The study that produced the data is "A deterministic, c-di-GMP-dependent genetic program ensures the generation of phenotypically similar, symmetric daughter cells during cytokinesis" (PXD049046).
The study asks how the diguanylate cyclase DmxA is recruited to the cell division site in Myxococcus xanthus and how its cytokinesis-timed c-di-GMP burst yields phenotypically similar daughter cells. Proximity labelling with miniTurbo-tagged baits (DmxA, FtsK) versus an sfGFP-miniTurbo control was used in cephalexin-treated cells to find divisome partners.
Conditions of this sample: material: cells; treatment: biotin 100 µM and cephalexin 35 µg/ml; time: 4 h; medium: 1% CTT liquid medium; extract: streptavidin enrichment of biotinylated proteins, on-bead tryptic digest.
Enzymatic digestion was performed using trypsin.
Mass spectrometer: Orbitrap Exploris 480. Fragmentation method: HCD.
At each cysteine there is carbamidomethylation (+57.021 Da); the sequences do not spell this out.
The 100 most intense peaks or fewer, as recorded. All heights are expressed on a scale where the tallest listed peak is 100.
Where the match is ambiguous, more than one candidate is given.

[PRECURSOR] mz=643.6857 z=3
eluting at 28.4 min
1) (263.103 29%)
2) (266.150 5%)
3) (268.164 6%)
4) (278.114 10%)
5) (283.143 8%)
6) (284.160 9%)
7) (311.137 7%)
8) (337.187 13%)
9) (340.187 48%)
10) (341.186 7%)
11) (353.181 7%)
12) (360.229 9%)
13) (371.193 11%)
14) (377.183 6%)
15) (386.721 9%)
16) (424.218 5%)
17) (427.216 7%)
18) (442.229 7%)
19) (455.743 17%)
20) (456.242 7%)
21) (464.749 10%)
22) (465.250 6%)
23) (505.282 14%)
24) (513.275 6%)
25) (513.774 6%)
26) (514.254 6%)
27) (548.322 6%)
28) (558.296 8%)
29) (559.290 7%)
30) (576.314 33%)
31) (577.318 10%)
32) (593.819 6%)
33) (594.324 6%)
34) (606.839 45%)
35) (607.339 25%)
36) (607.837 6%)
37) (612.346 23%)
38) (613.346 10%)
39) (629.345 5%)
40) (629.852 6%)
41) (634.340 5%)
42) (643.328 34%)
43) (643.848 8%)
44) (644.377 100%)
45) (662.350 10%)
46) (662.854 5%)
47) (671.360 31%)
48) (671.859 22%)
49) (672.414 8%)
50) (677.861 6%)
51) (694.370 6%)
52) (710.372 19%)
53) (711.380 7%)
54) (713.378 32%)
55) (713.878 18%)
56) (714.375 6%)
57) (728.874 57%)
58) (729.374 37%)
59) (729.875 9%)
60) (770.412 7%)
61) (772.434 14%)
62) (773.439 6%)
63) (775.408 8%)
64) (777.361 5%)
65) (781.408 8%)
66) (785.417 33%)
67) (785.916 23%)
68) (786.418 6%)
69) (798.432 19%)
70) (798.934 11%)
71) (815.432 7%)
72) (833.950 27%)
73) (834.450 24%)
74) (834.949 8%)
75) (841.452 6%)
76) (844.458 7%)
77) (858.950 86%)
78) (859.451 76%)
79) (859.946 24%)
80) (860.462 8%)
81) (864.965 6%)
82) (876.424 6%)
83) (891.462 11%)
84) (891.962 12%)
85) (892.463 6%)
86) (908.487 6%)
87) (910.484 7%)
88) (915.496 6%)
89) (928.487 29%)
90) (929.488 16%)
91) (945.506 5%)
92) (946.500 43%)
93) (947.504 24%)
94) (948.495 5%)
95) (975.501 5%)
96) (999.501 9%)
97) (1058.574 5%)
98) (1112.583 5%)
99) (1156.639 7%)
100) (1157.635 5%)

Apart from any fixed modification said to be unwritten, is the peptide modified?
No, nothing to report.

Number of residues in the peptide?
17 residues.

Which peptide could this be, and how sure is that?
LVFLDEPTAGVDVELRR (confidence 0.99)

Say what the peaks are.
b3 = 360.23 | int GVDV = 371.19 | y11²⁺ = 606.84 | y11²⁺ isotope = 607.34 | y11²⁺ 2nd isotope = 607.84 | y12-H2O²⁺ = 662.35 | y12-H2O²⁺ isotope = 662.85 | y12²⁺ = 671.36 | y12²⁺ isotope = 671.86 | y5 = 672.41 | y13²⁺ = 728.87 | y13²⁺ isotope = 729.37 | y13²⁺ 2nd isotope = 729.88 | y6-NH3 = 770.41 | y14²⁺ = 785.42 | y14²⁺ isotope = 785.92 | y14²⁺ 2nd isotope = 786.42 | y15²⁺ = 858.95 | y15²⁺ isotope = 859.45 | y15²⁺ 2nd isotope = 859.95 | y16²⁺ = 908.49
Probably co-isolated: FDAGIAEIISHYPPDRK/3 at m/z 643.67, with b2 = 263.10 | y5 = 612.35 | y6 = 775.41 | y8 = 999.50 | y9 = 1112.58